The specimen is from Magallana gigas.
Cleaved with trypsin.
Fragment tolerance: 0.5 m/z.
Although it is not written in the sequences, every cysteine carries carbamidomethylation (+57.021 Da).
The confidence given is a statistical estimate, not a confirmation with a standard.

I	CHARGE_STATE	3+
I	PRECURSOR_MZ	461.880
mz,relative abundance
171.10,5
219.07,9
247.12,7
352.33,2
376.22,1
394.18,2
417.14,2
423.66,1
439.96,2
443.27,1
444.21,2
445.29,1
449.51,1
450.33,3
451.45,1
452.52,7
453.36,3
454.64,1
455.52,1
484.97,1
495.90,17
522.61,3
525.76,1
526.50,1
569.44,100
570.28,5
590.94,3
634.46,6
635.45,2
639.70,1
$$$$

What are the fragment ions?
{"y4": 444.21, "y9++": 495.90, "y10++": 569.44, "b2": 247.12, "b3": 394.18, "a2": 219.07}

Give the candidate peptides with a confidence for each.
DMFASEMKEPAK (99%)

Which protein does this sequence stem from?
Coronin (CGI_10025126, K1QRW4), residues 397 to 408 (shared; other genes: 2).

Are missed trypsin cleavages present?
1; cleavage was missed after K8.